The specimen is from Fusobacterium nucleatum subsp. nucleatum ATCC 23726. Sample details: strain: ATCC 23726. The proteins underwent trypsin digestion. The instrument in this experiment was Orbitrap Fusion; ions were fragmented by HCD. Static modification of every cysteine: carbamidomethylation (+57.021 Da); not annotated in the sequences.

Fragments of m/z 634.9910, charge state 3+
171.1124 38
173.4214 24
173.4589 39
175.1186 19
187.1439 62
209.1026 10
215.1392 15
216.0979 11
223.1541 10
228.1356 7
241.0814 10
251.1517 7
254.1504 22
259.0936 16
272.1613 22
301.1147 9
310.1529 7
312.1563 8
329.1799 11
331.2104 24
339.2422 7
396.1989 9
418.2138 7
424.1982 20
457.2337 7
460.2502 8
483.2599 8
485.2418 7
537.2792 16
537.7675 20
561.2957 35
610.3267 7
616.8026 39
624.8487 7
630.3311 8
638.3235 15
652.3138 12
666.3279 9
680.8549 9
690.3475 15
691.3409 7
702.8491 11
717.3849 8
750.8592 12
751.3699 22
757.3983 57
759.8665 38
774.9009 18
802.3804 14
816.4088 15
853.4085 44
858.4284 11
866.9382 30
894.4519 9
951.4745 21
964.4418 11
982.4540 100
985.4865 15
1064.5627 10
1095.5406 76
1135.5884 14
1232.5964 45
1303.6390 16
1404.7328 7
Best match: GITINTAHIEYETEK[Formyl]R 90%
PTMs: formylation on K15; Chemical formula: C82H131N23O29; Calculated monoisotopic mass: 1901.9483 Da; Precursor error: +1.5 ppm; Matched intensity: 64%; Neutral mass: 1901.951 Da
Assignments:
175.1186: y1
331.2104: y2
460.2502: y3
561.2957: y4
690.3475: y5
853.4085: y6
982.4540: y7
1095.5406: y8
1232.5964: y9
616.8026: y9^2+
1303.6390: y10
652.3138: y10^2+
702.8491: y11^2+
759.8665: y12^2+
816.4088: y13^2+
866.9382: y14^2+
171.1124: b2
272.1613: b3
964.4418: y7-H2O
750.8592: y12-H2O^2+
858.4284: y14-NH3^2+
254.1504: b3-H2O
396.1989: b8-NH3^2+
187.1439: int(IT-CO)
209.1026: int(AH)
215.1392: int(IT)
216.0979: int(NT)
223.1541: int(HI-CO)
228.1356: int(IN)
251.1517: int(HI)
310.1529: int(TAH)
424.1982: int(NTAH)